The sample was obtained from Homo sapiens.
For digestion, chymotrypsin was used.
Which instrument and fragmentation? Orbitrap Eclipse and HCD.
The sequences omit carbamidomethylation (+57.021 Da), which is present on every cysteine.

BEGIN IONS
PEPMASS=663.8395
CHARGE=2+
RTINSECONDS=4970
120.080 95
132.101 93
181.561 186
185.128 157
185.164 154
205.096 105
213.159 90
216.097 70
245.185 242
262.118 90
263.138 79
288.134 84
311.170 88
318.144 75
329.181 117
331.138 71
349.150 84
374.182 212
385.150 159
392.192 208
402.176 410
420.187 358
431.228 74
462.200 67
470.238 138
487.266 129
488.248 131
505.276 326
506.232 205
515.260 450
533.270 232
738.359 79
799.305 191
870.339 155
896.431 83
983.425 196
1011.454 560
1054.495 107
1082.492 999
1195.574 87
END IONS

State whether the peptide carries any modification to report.
None.

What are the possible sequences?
{"VLCLHDSADALL": "99%"}

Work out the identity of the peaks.
* 132.101 = y1
* 185.164 = a2
* 213.159 = b2
* 245.185 = y2
* 506.232 = b9^2+
* 738.359 = b6
* 896.431 = b8
* 1011.454 = b9
* 1054.495 = a10
* 1082.492 = b10
* 1195.574 = b11

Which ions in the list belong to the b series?
b2, b6, b8, b9, b10 and b11.